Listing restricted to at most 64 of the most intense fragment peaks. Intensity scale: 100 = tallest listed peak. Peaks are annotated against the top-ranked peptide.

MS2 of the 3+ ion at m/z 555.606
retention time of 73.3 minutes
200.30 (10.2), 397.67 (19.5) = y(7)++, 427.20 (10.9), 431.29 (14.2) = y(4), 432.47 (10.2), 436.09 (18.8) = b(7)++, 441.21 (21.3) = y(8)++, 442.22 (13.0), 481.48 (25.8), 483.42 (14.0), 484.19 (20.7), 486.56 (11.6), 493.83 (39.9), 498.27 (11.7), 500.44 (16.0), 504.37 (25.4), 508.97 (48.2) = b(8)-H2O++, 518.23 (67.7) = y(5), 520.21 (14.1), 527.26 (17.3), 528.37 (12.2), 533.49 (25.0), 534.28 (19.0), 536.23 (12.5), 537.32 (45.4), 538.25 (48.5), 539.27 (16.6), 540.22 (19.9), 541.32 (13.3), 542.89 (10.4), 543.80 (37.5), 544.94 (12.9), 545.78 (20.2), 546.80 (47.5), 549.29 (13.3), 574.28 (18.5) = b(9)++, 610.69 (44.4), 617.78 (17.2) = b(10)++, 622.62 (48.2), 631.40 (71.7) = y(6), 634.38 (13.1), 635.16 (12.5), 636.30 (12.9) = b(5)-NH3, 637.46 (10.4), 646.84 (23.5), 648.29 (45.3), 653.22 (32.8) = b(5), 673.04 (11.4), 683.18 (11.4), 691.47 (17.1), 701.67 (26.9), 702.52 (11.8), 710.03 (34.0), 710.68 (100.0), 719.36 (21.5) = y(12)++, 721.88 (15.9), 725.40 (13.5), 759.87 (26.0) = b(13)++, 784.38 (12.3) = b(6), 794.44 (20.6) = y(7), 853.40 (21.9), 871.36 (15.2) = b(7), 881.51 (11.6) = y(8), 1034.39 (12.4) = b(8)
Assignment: NLDYFMSYISNGIK
Certainty: high
Elemental formula: C76H113N17O23S | Monoisotopic mass: 1663.7916 Da | Intensity explained: 30% | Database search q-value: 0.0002 | Order taken from the database: N1-L2, D3-F5, N11-I13

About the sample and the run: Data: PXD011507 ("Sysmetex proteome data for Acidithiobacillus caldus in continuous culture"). Origin (species): Acidithiobacillus caldus. The sample: strain: DSM 8584; genome: GCF_000175575.2; setting: axenic continuous culture, 38 °C; medium: Mackintosh basal salt medium with 5 mM potassium tetrathionate, pH 2.0. Protease used: trypsin. Note that the data were acquired on LTQ Orbitrap Elite with CID fragmentation. Fragment m/z values are accurate only to about 0.5.